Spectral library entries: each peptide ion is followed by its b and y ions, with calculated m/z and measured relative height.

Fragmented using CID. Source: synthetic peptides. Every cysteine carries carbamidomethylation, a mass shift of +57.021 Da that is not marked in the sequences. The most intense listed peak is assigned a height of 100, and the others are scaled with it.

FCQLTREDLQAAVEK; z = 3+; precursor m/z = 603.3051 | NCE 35
259.153/1 y5++
276.155/2 y2
308.106/13 b2
323.182/1 y6++
375.224/2 y3
379.724/1 y7++
403.703/3 b6++
436.165/4 b3
437.237/1 y8++
446.261/4 y4
468.224/3 b7++
517.298/10 y5
525.737/12 b8++
549.249/6 b4
579.809/5 y10++
582.279/11 b9++
630.333/18 y11++
645.357/11 y6
646.309/9 b10++
650.297/1 b5
681.827/4 b11++
686.875/26 y12++
717.346/6 b12++
750.904/100 y13++
758.441/7 y7
766.880/5 b13++
806.398/1 b6
830.920/17 y14++
831.401/17 b14++
873.468/2 y8
935.440/1 b7
1002.510/2 y9
1050.467/2 b8
1158.611/1 y10
1163.551/1 b9
1259.659/1 y11
1291.610/1 b10

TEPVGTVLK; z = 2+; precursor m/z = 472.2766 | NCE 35
147.113/1 y1
231.098/39 b2
259.171/1 y5++
260.197/1 y2
328.150/1 b3
357.231/61 y7++
359.265/2 y3
421.753/1 y8++
427.219/2 b4
460.313/1 y4
484.240/1 b5
517.334/3 y5
585.288/1 b6
616.403/1 y6
684.356/6 b7
713.456/100 y7
797.440/9 b8
842.498/1 y8

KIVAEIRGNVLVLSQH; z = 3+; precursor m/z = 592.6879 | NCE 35
171.131/1 b3++
186.087/1 y3++
242.186/2 b2
271.171/1 b5++
284.135/1 y2
292.164/1 y5++
341.255/2 b3
348.706/1 y6++
371.167/5 y3
398.240/1 y7++
405.763/1 b7++
412.292/1 b4
434.274/1 b8++
455.261/1 y8++
483.772/1 y9++
484.251/8 y4
491.296/1 b9++
540.830/11 b10++
541.334/11 b5
561.823/2 y10++
583.320/10 y5
597.372/3 b11++
618.365/14 y11++
646.906/12 b12++
654.419/1 b6
696.404/5 y6
703.448/10 b13++
718.404/25 y13++
746.964/6 b14++
767.939/100 y14++
795.472/1 y7
810.993/17 b15++
824.481/77 y15++
867.541/1 b8
909.515/1 y8
966.537/1 y9
981.584/1 b9
1080.652/1 b10
1122.638/1 y10
1193.736/1 b11
1235.722/1 y11
1292.805/1 b12
1364.765/1 y12
1405.889/1 b13
1435.802/1 y13
1492.921/2 b14

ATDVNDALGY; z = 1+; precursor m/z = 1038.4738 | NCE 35
288.119/1 b3
352.187/1 y3
387.187/3 b4
423.224/2 y4
501.230/6 b5
538.251/1 y5
616.257/14 b6
652.294/20 y6
687.294/28 b7
751.362/4 y7
800.378/100 b8
857.400/42 b9
866.389/3 y8
967.437/1 y9

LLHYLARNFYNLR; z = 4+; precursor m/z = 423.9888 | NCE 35
175.119/13 y1
182.621/2 b3++
227.175/7 b2
264.152/3 b4++
283.158/4 y4++
288.203/28 y2
289.845/9 b7+++
320.694/7 b5++
327.859/15 b8+++
328.179/15 y7+++
356.213/18 b6++
356.692/18 y5++
364.234/14 b3
389.552/11 y9+++
402.246/100 y3
413.714/16 y6++
431.236/4 b10+++
434.264/1 b7++
443.907/6 y10+++
469.251/11 b11+++
489.593/35 y11+++
491.285/18 b8++
527.283/77 y8++
527.288/77 y12+++
527.298/77 b4
564.819/52 b9++
565.309/57 y4
583.825/6 y9++
640.382/4 b5
646.351/15 b10++
665.357/8 y10++
703.372/6 b11++
711.419/2 b6
712.378/2 y5
790.428/1 y12++
867.520/1 b7
981.563/1 b8
982.522/1 y7

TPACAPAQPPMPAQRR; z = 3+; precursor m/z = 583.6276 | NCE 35
175.119/1 y1
199.108/3 b2
230.143/1 y3++
270.145/6 b3
314.188/1 y5++
331.220/1 y2
428.235/1 y7++
430.175/4 b4
459.279/1 y3
476.761/6 y8++
501.213/9 b5
540.790/2 y9++
576.309/1 y10++
598.265/1 b6
624.835/100 y11++
627.369/2 y5
660.354/63 y12++
669.302/1 b7
740.369/69 y13++
758.409/1 y6
775.888/73 y14++
787.882/1 b15++
797.361/2 b8
824.414/4 y15++
855.462/1 y7
894.414/1 b9
952.515/1 y8
991.467/1 b10
1122.507/1 b11
1248.663/1 y11

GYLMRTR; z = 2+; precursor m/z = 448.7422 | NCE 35
175.119/57 y1
221.092/100 b2
276.167/59 y2
282.158/21 y4++
311.163/2 b5++
334.176/50 b3
338.700/88 y5++
361.686/2 b6++
420.231/45 y6++
432.268/26 y3
465.217/3 b4
563.308/58 y4
621.318/44 b5
676.392/37 y5
722.365/49 b6
839.456/1 y6

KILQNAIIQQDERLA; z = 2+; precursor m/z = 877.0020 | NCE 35
355.270/5 b3
359.240/13 y3
391.250/1 b7++
430.217/1 y7++
483.329/3 b4
488.283/71 y4
543.301/1 y9++
597.372/4 b5
603.310/17 y5
633.364/2 b11++
668.409/9 b6
697.886/3 b12++
699.870/1 y12++
731.368/27 y6
756.412/5 y13++
775.936/45 b13++
781.493/29 b7
812.954/5 y14++
832.478/54 b14++
859.427/74 y7
894.577/23 b8
972.511/100 y8
1022.636/14 b9
1085.595/53 y9
1150.694/9 b10
1156.632/35 y10
1265.721/63 b11
1270.675/45 y11
1394.764/9 b12
1398.734/24 y12
1511.818/28 y13
1550.865/1 b13
1624.902/8 y14

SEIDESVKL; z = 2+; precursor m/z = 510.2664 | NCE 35
217.082/46 b2
260.197/22 y2
288.174/3 y5++
330.166/10 b3
359.265/14 y3
402.229/9 y7++
445.193/36 b4
446.297/14 y4
466.750/2 y8++
574.235/5 b5
575.340/10 y5
661.268/4 b6
690.367/41 y6
760.336/40 b7
803.451/100 y7
888.431/30 b8
932.494/1 y8

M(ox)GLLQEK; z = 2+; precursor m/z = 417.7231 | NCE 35
147.113/5 y1
205.064/19 b2
259.153/2 y4++
276.155/16 y2
315.695/2 y5++
318.148/51 b3
344.205/1 y6++
404.214/25 y3
431.232/7 b4
517.298/100 y4
559.291/8 b5
630.382/19 y5
687.404/21 y6
688.333/16 b6

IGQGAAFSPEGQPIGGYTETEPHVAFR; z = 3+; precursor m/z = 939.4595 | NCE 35
299.171/1 b3
315.180/1 y5++
322.187/1 y2
356.193/1 b4
363.706/5 y6++
393.224/6 y3
427.230/2 b5
428.227/1 y7++
478.751/3 y8++
492.293/3 y4
498.267/3 b6
543.272/1 y9++
593.796/4 y10++
629.352/3 y5
645.336/5 b7
675.328/2 y11++
703.839/2 y12++
726.405/22 y6
732.349/19 y13++
732.367/19 b8
837.418/33 y15++
855.447/6 y7
901.447/4 y16++
929.958/12 y17++
956.495/6 y8
958.463/2 b10
994.479/2 y18++
1015.484/1 b11
1043.005/100 y19++
1085.537/5 y9
1086.521/79 y20++
1143.543/16 b12
1160.056/64 y21++
1163.043/1 b23++
1186.585/11 y10
1195.574/39 y22++
1212.577/11 b24++
1231.093/6 y23++
1240.596/1 b13
1248.095/1 b25++
1259.604/19 y24++
1349.648/1 y11
1352.144/1 y26++
1353.680/8 b14
1406.670/2 y12
1410.701/1 b15
1463.691/5 y13
1467.723/1 b16
1576.775/1 y14
1630.786/1 b17
1673.828/3 y15
1731.834/1 b18
1858.908/1 y17
1860.876/1 b19